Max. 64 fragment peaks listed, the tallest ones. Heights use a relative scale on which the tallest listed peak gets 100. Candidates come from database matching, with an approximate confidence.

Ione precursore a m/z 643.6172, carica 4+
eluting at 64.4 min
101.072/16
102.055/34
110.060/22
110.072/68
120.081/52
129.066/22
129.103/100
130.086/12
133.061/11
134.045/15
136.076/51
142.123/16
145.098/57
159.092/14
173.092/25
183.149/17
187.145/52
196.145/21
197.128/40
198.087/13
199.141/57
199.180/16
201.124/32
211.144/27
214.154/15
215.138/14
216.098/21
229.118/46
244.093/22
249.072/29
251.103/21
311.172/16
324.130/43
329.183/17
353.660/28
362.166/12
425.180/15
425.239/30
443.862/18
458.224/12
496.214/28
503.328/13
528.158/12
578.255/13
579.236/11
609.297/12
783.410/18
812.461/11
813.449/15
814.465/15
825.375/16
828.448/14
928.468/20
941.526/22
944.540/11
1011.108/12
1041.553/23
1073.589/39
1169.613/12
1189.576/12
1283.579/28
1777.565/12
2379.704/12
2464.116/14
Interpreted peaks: 503.328: y4 | 944.540: y9 | 1073.589: y10 | 215.138: b2 | 458.224: b4 | 129.103: y1-H2O | 130.086: y1-NH3 | 197.128: b2-H2O | 187.145: a2 | 101.072: Imm-Q | 102.055: Imm-E | 136.076: Imm-Y
Possible peptides:
  LTQDYLPLVDIKVEGAEALVTRK (prob. 0.60)
Neutral mass: 2570.440 Da

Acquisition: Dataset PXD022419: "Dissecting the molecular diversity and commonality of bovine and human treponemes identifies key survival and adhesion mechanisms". Sample conditions: material: cell pellet. Cleaved with trypsin. MS instrument: Q Exactive.